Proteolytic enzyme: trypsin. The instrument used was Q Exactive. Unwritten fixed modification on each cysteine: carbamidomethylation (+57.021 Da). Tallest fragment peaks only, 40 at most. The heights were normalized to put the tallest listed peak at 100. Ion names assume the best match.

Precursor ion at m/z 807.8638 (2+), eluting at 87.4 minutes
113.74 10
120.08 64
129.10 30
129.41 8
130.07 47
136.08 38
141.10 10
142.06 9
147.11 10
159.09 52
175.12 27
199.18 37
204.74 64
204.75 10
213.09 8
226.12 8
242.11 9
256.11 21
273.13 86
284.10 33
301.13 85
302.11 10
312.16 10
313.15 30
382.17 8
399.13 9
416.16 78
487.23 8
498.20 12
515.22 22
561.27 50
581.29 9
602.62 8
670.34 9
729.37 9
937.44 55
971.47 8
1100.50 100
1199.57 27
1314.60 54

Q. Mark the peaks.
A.
175.12  y1 +R
581.29  y4 +FVC
937.44  y7 +MPQ
1100.50  y8 +Y
1199.57  y9 +V
1314.60  y10 +D
301.13  b2 +NW
416.16  b3 +D
515.22  b4 +V
284.10  b2-NH3
399.13  b3-NH3
498.20  b4-NH3
273.13  a2
487.23  a4
226.12  internal PQ
302.11  internal WD
120.08  imm(F)
136.08  imm(Y)
159.09  imm(W)

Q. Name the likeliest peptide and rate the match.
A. NWDVYMPQFVCR
Assignment confidence: almost certain

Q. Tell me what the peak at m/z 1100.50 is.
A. m/z 1100.50 is due to y8, that is, the last 8 residues (YMPQFVCR), charge 1+.